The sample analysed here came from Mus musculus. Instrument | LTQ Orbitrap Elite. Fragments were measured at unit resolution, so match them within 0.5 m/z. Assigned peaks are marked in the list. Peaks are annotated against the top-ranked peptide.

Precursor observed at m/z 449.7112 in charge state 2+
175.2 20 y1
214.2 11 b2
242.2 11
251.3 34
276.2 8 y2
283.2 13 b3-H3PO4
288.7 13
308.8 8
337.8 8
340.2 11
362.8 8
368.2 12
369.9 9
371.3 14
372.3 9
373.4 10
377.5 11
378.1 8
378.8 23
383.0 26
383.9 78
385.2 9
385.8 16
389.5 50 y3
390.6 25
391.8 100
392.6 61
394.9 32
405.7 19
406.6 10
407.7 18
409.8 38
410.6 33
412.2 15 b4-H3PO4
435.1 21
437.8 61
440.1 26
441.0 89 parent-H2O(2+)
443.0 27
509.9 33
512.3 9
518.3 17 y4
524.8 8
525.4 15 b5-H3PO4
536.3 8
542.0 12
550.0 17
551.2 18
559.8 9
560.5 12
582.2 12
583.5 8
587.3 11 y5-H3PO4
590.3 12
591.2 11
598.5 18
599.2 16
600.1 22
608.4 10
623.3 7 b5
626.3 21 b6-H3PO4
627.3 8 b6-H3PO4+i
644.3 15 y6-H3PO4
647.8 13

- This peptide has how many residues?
  Length: 7 residues.

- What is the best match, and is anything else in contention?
  RGS(ph)ELTR (99%)